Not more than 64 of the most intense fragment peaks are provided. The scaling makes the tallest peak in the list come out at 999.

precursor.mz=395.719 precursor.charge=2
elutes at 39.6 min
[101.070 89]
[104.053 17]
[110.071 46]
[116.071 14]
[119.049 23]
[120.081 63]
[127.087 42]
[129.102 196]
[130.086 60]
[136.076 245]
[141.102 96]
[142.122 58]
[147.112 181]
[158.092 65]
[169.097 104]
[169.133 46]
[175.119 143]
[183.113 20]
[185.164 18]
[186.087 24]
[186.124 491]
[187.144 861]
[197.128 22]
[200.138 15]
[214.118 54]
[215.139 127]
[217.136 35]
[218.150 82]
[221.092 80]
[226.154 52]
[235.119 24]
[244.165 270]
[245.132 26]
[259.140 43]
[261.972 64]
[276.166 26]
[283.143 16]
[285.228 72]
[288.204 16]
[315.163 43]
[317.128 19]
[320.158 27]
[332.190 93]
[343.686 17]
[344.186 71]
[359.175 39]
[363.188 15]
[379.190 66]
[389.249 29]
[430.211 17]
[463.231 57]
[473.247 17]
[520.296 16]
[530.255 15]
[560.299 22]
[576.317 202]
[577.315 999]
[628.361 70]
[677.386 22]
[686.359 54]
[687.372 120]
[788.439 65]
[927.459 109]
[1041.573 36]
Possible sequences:
1) NVGMLTR 0.90
Chemical formula: C32H59N11O10S | Explained intensity: 31% | Backbone bonds with an ion: 5 of 6 | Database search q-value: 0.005 | From protein: Cytosol aminopeptidase (S-Lap5, Q8T4F1) | Taxon: Drosophila melanogaster
Explained peaks:
175.119	y1
276.166	y2
389.249	y3
520.296	y4
577.315	y5
214.118	b2
158.092	y1-NH3
259.140	y2-NH3
186.124	a2
104.053	imm(M)

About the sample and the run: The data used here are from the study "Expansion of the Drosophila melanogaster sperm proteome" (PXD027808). The sample was taken from Drosophila melanogaster. Peptides were produced with trypsin as the protease. Which instrument? Q Exactive.